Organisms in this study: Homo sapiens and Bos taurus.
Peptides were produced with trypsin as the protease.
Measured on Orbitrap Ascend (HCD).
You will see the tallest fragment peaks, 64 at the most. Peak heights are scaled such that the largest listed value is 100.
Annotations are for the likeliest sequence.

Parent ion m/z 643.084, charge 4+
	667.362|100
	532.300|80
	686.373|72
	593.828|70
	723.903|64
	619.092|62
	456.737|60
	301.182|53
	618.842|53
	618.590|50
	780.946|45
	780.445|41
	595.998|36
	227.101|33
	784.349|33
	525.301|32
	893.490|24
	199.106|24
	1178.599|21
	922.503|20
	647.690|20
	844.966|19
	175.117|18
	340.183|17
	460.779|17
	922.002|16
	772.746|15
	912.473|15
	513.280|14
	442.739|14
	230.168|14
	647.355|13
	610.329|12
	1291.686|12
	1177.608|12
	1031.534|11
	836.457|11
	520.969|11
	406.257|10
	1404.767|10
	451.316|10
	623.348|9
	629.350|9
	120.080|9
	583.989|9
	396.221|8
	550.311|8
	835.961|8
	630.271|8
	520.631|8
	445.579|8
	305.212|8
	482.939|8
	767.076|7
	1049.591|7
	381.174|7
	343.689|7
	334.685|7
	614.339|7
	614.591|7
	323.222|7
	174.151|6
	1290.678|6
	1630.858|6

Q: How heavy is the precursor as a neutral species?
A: 2568.307 Da = 4 × (m/z − 1.00728).

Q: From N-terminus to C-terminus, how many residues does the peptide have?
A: Residue count: 17.

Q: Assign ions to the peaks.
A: {"175.117": "y1", "460.779": "y5 2+", "1049.591": "y6", "525.301": "y6 2+", "593.828": "y7 2+", "396.221": "y7 3+", "667.362": "y8 2+", "723.903": "y9 2+", "482.939": "y9 3+", "780.445": "y10 2+", "520.631": "y10 3+", "844.966": "y11 2+", "893.490": "y12 2+", "595.998": "y12 3+", "922.002": "y13 2+", "647.355": "y14 3+", "406.257": "b1", "630.271": "b3", "784.349": "b5", "835.961": "y11-H2O 2+", "836.457": "y11-NH3 2+", "532.300": "b3-H3PO4", "629.350": "b4-H3PO4", "686.373": "b5-H3PO4", "912.473": "b7-H3PO4", "618.590": "precursor-H3PO4 4+", "199.106": "int(PE-CO)", "227.101": "int(PE)", "340.183": "int(PEL)", "381.174": "int(PGPE)", "120.080": "imm(F)", "305.212": "whole tag", "520.969": "y10 3+ M+1", "618.842": "precursor-H3PO4 4+ M+1", "619.092": "precursor-H3PO4 4+ M+2", "647.690": "y14 3+ M+1", "780.946": "y10 2+ M+1", "922.503": "y13 2+ M+1"}

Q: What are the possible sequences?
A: [+304.2071]-TGS[+79.9663]PGPELLFHEGQQK[+304.2071]R
Posterior probability: 0.98

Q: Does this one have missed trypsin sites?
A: 1 found, after K16.

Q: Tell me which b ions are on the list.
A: b1, b3 and b5.